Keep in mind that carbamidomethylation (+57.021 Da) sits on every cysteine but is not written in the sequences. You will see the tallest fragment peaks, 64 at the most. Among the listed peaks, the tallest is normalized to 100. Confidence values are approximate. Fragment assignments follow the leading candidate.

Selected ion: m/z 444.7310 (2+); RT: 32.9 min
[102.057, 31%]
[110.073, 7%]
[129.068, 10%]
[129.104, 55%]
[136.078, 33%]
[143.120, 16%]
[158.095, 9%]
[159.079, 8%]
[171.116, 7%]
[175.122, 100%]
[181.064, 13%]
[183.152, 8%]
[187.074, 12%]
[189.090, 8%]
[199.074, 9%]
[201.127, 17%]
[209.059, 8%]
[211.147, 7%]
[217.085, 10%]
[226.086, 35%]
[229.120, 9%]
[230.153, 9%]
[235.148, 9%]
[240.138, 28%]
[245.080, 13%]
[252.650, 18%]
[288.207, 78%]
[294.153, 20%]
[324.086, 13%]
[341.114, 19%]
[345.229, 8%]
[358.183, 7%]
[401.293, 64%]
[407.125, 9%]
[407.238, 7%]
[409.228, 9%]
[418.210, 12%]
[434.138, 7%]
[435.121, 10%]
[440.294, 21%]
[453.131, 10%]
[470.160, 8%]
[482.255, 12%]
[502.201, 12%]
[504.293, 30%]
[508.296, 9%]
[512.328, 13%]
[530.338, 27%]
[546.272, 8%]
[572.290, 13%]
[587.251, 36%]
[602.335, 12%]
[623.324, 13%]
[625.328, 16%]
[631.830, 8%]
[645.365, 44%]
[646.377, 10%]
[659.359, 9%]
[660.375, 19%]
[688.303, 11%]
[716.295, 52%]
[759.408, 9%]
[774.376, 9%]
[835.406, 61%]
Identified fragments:
y1 +R 175.122
y2 +I 288.207
y3 +L 401.293
y4 +E 530.338
y5 +D 645.365
y6 +N 759.408
y1-NH3 158.095
y4-H2O 512.328
b2-H2O 226.086
b3-H2O 341.114
b4-H2O 470.160
a1 102.057
Peptide: ENDELIR
Match probability: 99%
Could also be: none found
Modifications: none; Precursor error: +14.2 ppm; Precursor neutral mass: 887.447 Da; Stretches of unproven order: none
Another precursor seems to contribute: REEGDELPIM[Oxidation]K/3 at m/z 444.89, with y2 294.153, y3 407.238, y4 504.293, b5 587.251, b6 716.295

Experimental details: Experimental condition: material: bacterial cells; medium: meat simulation medium; time: exponential growth phase. Cleaved with trypsin. Fragment spectra were generated by HCD and measured on Q Exactive HF-X.